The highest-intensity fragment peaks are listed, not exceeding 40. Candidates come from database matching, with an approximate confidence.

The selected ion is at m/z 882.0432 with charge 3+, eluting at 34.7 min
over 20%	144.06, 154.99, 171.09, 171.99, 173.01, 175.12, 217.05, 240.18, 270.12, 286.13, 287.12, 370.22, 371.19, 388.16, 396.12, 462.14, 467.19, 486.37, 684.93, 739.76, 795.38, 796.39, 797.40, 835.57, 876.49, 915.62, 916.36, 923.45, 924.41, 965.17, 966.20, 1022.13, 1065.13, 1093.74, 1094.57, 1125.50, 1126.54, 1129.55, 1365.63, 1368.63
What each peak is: 144.06: a2+, 154.99: b2-NH3+, 171.99: b2+, 175.12: y1+, 270.12: b3-NH3+, 286.13: y2-H2O+, 370.22: b4-H2O+, 388.16: b4+, 467.19: y3+, 684.93: y11++, 795.38: y6+, 796.39: y6+ iso1, 835.57: y14++, 915.62: y15++, 916.36: b18-H2O++, 923.45: y7+, 924.41: y7+ iso1, 965.17: y16++, 1065.13: y18++, 1093.74: y19++, 1125.50: y9+, 1126.54: y9+ iso1, 1368.63: y11+
Putative peptide: NGDTAGSIVC(+57.02)GEDGWSDKPAC(+57.02)YER, probability 99%
Formula: C108H162N32O42S2; Error: +4.2 ppm; Cleavages seen: 13 of 23; Residues the ladder does not order: N1-G2, D3-T4, S7-I8, G11-D13, G14-W15, S16-D17, P19-C21, Y22-E23

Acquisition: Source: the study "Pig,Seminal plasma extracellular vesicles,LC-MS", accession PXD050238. Sampled organism(s): Sus scrofa domesticus. Proteolysis: trypsin. Data were collected with HCD fragmentation on Orbitrap Fusion. MS2 resolution: low (0.5 m/z tolerance).